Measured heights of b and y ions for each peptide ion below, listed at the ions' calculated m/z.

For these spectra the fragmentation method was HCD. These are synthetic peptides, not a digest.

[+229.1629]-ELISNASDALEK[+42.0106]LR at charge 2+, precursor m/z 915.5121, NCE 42
175.119	39	y1
288.203	6	y2
359.213	100	b1
458.309	23	y3
472.297	66	b2
585.381	27	b3
587.351	3	y4
672.413	11	b4
700.435	3	y5
771.472	49	y6
786.456	11	b5
857.493	6	b6
886.499	3	y7
944.525	2	b7
973.531	4	y8
1044.568	5	y9
1059.552	11	b8
1130.589	6	b9
1158.611	3	y10
1243.673	2	b10
1245.643	12	y11
1358.727	5	y12
1372.716	3	b11
1471.812	4	y13

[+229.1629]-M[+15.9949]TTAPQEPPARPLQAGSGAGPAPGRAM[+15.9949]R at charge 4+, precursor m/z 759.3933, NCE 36
175.119	14	y1
352.187	3	y6²⁺
377.206	3	b1
579.301	7	b3
650.338	31	b4
677.694	100	y21³⁺
774.404	17	y7
795.745	10	y24³⁺
805.415	7	y17²⁺
819.424	7	y25³⁺
853.107	17	y26³⁺
875.449	7	b6
881.461	7	b25³⁺
886.789	7	y27³⁺
1004.492	31	b7
1016.037	3	y21²⁺
1018.525	3	b18²⁺
1054.044	3	b19²⁺
1082.555	7	b20²⁺

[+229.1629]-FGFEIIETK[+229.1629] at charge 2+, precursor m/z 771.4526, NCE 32
376.276	42	y1
377.239	64	b1
434.260	33	b2
477.323	83	y2
581.328	39	b3
606.366	75	y3
710.371	100	b4
719.450	78	y4
823.455	79	b5
832.534	59	y5
936.539	58	b6
961.577	41	y6
1065.582	65	b7
1108.645	21	y7
1165.667	71	y8
1166.630	44	b8

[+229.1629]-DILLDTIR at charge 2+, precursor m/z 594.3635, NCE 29
175.119	33	y1
288.203	3	y2
345.197	15	b1
389.251	100	y3
458.281	8	b2
504.278	4	y4
571.365	16	b3
617.362	4	y5
684.449	10	b4
730.446	7	y6
799.476	76	b5
843.530	9	y7
900.524	17	b6
1013.608	8	b7

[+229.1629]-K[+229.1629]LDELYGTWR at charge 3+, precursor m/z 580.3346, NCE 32
175.119	33	y1
260.137	1	y4²⁺
294.218	13	b1²⁺
350.760	8	b2²⁺
361.198	3	y2
408.273	100	b3²⁺
462.246	1	y3
472.794	35	b4²⁺
519.267	10	y4
529.337	27	b5²⁺
587.428	2	b1
610.868	20	b6²⁺
639.379	28	b7²⁺
682.331	16	y5
689.903	39	b8²⁺
782.942	14	b9²⁺
795.415	14	y6
924.457	39	y7
944.582	2	b4
1039.484	7	y8
1057.666	2	b5
1152.568	7	y9
1277.751	1	b7
1378.798	2	b8

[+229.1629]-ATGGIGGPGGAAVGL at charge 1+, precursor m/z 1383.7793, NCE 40
189.123	2	y2
301.207	45	b1
402.255	27	b2
459.276	34	b3
516.298	100	b4
629.382	28	b5
686.403	32	b6
743.425	26	b7
840.478	2	b8
897.499	10	b9
954.521	18	b10
1025.558	8	b11
1096.595	2	b12

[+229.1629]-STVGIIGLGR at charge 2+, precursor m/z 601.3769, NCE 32
175.119	32	y1
232.140	6	y2
317.202	26	b1
402.246	13	y4
418.250	20	b2
515.330	15	y5
517.318	29	b3
574.340	40	b4
628.414	9	y6
685.436	47	y7
687.424	100	b5
784.504	33	y8
800.508	58	b6
857.529	82	b7
885.552	48	y9
970.613	30	b8
1027.635	35	b9

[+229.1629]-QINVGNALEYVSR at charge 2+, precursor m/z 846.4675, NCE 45
175.119	46	y1
262.151	14	y2
358.229	100	b1
361.219	6	y3
471.313	28	b2
524.283	28	y4
585.356	58	b3
653.325	5	y5
684.424	14	b4
741.446	19	b5
766.409	3	y6
837.446	5	y7
855.489	26	b6
926.526	17	b7
951.489	2	y8
1008.511	6	y9
1039.610	3	b8
1107.579	3	y10
1168.652	2	b9
1221.622	4	y11
1334.706	2	y12
1517.816	1	b12